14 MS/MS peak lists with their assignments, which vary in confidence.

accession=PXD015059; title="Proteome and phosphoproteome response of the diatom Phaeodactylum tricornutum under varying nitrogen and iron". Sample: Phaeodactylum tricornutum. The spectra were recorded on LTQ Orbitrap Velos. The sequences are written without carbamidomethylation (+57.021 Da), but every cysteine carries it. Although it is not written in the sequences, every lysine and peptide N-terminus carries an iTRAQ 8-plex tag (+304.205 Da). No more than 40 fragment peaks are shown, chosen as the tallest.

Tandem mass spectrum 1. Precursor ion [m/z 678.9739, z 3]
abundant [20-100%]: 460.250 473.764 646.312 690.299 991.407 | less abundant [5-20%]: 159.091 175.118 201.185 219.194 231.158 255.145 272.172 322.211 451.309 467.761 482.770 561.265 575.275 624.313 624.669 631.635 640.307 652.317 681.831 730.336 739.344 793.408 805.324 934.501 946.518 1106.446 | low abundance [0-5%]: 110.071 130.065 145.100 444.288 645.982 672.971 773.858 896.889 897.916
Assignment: RLS(+79.97)TSDWDDDSTPR
Reliability: 0.85
Competing matches: RLSTS(+79.97)DWDDDSTPR (0.10)
The doubt is over which residue is modified.
Peak annotations under the best match: W immonium at 159.09; y1 at 175.12; b1²⁺ at 231.16; y2-NH3 at 255.15; y2 at 272.17; b3-H3PO4²⁺ at 322.21; y4 at 460.25; b6-H3PO4²⁺ at 473.76; y5 at 575.28; b8-H3PO4²⁺ at 624.31; precursor-H3PO4³⁺ at 646.31; precursor-H2O³⁺ at 672.97; b9-H3PO4²⁺ at 681.83; y6 at 690.30; b10-H3PO4²⁺ at 739.34; y7 at 805.32; b6-H3PO4 at 946.52; y8 at 991.41; y9 at 1106.45

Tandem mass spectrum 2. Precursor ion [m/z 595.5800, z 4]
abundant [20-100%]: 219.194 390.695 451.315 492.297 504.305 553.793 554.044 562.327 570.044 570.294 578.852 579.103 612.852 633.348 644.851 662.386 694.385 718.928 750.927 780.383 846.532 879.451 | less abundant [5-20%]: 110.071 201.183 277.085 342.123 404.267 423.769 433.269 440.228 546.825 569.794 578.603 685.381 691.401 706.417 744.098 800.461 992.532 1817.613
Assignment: GAAEM(+15.99)VLVTGM(+15.99)HPGQLK
Reliability: 0.99
Competing matches: -
Peak annotations: H immonium at 110.07; EM(+15.99) internal at 277.09; GM(+15.99)H internal at 342.12; y5²⁺ at 423.77; b2 at 433.27; y1 at 451.32; y6²⁺ at 492.30; b3 at 504.31; y9-CH4SO²⁺ at 612.85; b4 at 633.35; y9²⁺ at 644.85; y10-CH4SO²⁺ at 662.39; y10-H2O²⁺ at 685.38; y10²⁺ at 694.39; y11-CH4SO²⁺ at 718.93; y11²⁺ at 750.93; b5 at 780.38; y12²⁺ at 800.46; y5 at 846.53; b6 at 879.45; b7 at 992.53

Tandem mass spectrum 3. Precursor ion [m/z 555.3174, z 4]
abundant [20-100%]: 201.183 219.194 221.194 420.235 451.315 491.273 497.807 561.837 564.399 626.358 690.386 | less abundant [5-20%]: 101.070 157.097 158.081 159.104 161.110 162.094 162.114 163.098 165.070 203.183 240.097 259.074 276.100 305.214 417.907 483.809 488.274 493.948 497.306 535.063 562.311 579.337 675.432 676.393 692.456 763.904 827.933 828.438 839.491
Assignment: DAAKQEQM(+15.99)QLK
Reliability: 0.99
Competing matches: -
Peak annotations: Q immonium at 101.07; QM(+15.99) internal at 276.10; tag ion at 305.21; b1 at 420.24; y1 at 451.32; b2 at 491.27; b4²⁺ at 497.81; b5²⁺ at 561.84; b3 at 562.31; y2 at 564.40; b6²⁺ at 626.36; y3-NH3 at 675.43; b7²⁺ at 690.39; y3 at 692.46; b8²⁺ at 763.90; b9²⁺ at 827.93; b9²⁺+i at 828.44; y4 at 839.49

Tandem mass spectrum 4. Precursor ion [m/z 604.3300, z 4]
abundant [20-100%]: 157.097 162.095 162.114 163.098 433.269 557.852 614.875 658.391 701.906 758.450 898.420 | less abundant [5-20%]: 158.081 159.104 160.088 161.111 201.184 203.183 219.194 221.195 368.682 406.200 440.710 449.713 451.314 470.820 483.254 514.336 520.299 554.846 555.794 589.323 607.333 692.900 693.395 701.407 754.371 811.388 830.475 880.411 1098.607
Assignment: QSSM(+15.99)GSISSNSSGKK via the M+1 peak
Reliability: 0.99
Competing matches: -
Peak annotations: b1 at 433.27; y1 at 451.31; y3²⁺ at 470.82; y4²⁺ at 514.34; b2 at 520.30; y5²⁺ at 557.85; b3-H2O at 589.32; b3 at 607.33; y6²⁺ at 614.88; y7²⁺ at 658.39; y8-H2O²⁺ at 692.90; y8-NH3²⁺ at 693.40; y8²⁺ at 701.91; b4 at 754.37; y9²⁺ at 758.45; b5 at 811.39; y11²⁺ at 830.48; b6-H2O at 880.41; b6 at 898.42

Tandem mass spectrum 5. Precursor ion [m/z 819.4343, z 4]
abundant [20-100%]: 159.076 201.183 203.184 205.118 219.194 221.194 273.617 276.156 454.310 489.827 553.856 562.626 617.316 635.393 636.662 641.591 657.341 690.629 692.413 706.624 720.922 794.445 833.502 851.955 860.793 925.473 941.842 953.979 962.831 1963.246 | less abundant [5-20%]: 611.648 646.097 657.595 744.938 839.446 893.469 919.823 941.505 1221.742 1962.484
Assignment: KAVAQYNGM(+15.99)DM(+15.99)GM(+15.99)GTKLEIASV
Reliability: 0.99
Competing matches: -
Peak annotations: GT internal at 159.08; y2 at 205.12; y3 at 276.16; b3²⁺ at 454.31; b4²⁺ at 489.83; b5²⁺ at 553.86; b6²⁺ at 635.39; b7²⁺ at 692.41; b8²⁺ at 720.92; b9²⁺ at 794.45; b10²⁺ at 851.96; b17³⁺ at 919.82; b11²⁺ at 925.47; b12²⁺ at 953.98; b18³⁺ at 962.83; y9 at 1221.74

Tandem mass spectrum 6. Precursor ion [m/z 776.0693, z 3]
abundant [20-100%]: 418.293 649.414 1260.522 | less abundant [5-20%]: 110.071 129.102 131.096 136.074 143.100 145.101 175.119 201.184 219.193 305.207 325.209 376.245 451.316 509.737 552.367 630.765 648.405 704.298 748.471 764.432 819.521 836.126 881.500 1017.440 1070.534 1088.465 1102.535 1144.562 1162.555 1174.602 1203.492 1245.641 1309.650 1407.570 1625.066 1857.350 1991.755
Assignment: none found

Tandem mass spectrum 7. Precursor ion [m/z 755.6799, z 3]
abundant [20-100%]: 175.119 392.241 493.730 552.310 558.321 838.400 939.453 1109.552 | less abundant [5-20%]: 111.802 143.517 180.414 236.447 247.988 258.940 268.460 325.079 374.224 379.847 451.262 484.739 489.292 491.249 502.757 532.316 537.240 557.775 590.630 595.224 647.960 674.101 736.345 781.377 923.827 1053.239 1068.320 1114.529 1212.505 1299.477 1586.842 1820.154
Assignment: unidentified

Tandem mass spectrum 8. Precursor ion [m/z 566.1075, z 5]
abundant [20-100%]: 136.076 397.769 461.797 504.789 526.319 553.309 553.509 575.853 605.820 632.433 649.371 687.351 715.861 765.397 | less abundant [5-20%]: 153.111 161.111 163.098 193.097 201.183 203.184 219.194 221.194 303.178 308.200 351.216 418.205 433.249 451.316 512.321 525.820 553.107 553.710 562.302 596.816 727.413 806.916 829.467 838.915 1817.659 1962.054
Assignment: GKQEVM(+15.99)VGYSDSAKDAGR
Reliability: 0.99
Competing matches: -
Peak annotations: Y immonium at 136.08; y3 at 303.18; b2²⁺ at 397.77; y4 at 418.21; b3²⁺ at 461.80; y7²⁺ at 504.79; b4²⁺ at 526.32; precursor-CH4SO⁵⁺ at 553.31; precursor-CH4SO⁵⁺+i at 553.51; precursor-CH4SO⁵⁺+2i at 553.71; y8²⁺ at 562.30; b5²⁺ at 575.85; y9-H2O²⁺ at 596.82; y9²⁺ at 605.82; b6²⁺ at 649.37; y10²⁺ at 687.35; y11²⁺ at 715.86; b8²⁺ at 727.41; y12²⁺ at 765.40; y13-CH4SO²⁺ at 806.92; y13²⁺ at 838.92

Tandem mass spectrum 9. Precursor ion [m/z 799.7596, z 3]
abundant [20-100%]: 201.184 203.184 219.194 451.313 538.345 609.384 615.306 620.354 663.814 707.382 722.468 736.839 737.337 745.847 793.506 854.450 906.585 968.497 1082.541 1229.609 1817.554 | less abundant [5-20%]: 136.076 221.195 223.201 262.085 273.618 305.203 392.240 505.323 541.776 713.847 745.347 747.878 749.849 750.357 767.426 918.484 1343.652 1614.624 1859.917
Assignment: SIDSFNNFNM(+15.99)IALASK via the M+1 peak
Reliability: 0.99
Competing matches: -
Peak annotations: NM(+15.99) internal at 262.09; y3²⁺ at 305.20; b1 at 392.24; y1 at 451.31; b2 at 505.32; y2 at 538.35; y3 at 609.38; b3 at 620.35; b4 at 707.38; y4 at 722.47; y5 at 793.51; b5 at 854.45; y6 at 906.59; b6 at 968.50; b7 at 1082.54; b8 at 1229.61; b9 at 1343.65

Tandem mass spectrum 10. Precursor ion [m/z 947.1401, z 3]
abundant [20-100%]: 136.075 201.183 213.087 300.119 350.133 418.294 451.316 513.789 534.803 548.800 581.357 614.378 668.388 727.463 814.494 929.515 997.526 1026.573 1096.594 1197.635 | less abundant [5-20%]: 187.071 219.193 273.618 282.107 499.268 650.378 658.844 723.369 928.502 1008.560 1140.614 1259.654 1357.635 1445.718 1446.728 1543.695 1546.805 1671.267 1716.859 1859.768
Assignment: LYSPYS(+79.97)VYGEVGNPDSLYK
Reliability: 0.99
Competing matches: -
Peak annotations: Y immonium at 136.08; GE internal at 187.07; PD internal at 213.09; PDS-H2O internal at 282.11; PDS internal at 300.12; YGE internal at 350.13; b1 at 418.29; y1 at 451.32; y6²⁺ at 513.79; b2 at 581.36; y2 at 614.38; b3-H2O at 650.38; b3 at 668.39; y3 at 727.46; y4 at 814.49; b5 at 928.50; y5 at 929.52; b6-H3PO4 at 997.53; y6-H2O at 1008.56; y6 at 1026.57; b7-H3PO4 at 1096.59; y7 at 1140.61; y8 at 1197.64; b8-H3PO4 at 1259.65; b8 at 1357.64; b10-H3PO4 at 1445.72; b10-H3PO4+i at 1446.73; b10 at 1543.70

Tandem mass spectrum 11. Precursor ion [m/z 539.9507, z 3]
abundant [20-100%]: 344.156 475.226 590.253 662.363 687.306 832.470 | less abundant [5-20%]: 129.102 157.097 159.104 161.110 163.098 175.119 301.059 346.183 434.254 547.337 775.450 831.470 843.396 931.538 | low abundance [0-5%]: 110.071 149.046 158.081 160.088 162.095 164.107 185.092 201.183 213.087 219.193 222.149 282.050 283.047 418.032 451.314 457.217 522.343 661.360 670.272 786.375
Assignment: EIDIGVPDENGR
Reliability: 0.99
Competing matches: -
Peak annotations: GV-CO internal at 129.10; GV internal at 157.10; y1 at 175.12; PD-CO internal at 185.09; PD internal at 213.09; y6²⁺ at 344.16; y3 at 346.18; b1 at 434.25; y4-H2O at 457.22; y4 at 475.23; b2 at 547.34; y5 at 590.25; b3 at 662.36; y6-NH3 at 670.27; y6 at 687.31; b4 at 775.45; y7 at 786.38; b5 at 832.47; y8 at 843.40; b6 at 931.54

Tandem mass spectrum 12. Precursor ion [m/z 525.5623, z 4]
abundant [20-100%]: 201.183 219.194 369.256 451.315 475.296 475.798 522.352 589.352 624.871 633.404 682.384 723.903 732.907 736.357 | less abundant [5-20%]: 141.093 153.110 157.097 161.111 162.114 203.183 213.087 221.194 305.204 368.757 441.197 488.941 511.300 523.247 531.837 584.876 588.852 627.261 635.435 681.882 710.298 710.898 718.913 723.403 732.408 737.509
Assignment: KPDLDADTLAK
Reliability: 0.99
Competing matches: -
Peak annotations: PD internal at 213.09; b1²⁺ at 369.26; PDLD internal at 441.20; y1 at 451.32; b3²⁺ at 475.30; y2 at 522.35; b4²⁺ at 531.84; b5²⁺ at 589.35; b6²⁺ at 624.87; PDLDAD internal at 627.26; y3 at 635.44; b7²⁺ at 682.38; b8-H2O²⁺ at 723.90; b8²⁺ at 732.91; b1 at 737.51

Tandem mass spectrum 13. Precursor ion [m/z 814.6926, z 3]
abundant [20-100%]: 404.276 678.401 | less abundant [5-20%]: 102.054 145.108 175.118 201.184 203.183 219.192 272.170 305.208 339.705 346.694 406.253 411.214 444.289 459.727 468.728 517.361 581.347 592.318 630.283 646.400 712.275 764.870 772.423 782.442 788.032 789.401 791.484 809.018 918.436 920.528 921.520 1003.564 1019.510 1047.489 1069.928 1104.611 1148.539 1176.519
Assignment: VIEEEDEY(+79.97)DDEYTRPR
Reliability: 0.85
Competing matches: VIEEEDEYDDEYT(+79.97)RPR (0.15)
The doubt is over which residue is modified.
Peak annotations under the best match: E immonium at 102.05; y1 at 175.12; y2 at 272.17; tag ion at 305.21; y5²⁺ at 346.69; b1 at 404.28; y6²⁺ at 411.21; y7-H2O²⁺ at 459.73; y7²⁺ at 468.73; b2 at 517.36; b3 at 646.40; y10²⁺ at 712.28; precursor-NH3³⁺ at 809.02; y7-H2O at 918.44; b6 at 1019.51; b7 at 1148.54

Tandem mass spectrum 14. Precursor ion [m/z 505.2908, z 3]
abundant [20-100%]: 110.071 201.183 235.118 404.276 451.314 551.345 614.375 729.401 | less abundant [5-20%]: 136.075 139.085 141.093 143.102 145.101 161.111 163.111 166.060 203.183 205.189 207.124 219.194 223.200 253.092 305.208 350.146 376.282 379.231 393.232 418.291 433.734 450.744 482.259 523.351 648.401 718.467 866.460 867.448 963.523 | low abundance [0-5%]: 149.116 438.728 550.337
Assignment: VFPHDYK
Reliability: 0.99
Competing matches: -
Peak annotations: H immonium at 110.07; Y immonium at 136.08; PH-CO internal at 207.12; PH internal at 235.12; HD internal at 253.09; tag ion at 305.21; PHD internal at 350.15; a1 at 376.28; b4²⁺ at 393.23; b1 at 404.28; y4²⁺ at 433.73; b5²⁺ at 450.74; y1 at 451.31; y5²⁺ at 482.26; a2 at 523.35; b2 at 551.35; y2 at 614.38; b3 at 648.40; y3 at 729.40; y4 at 866.46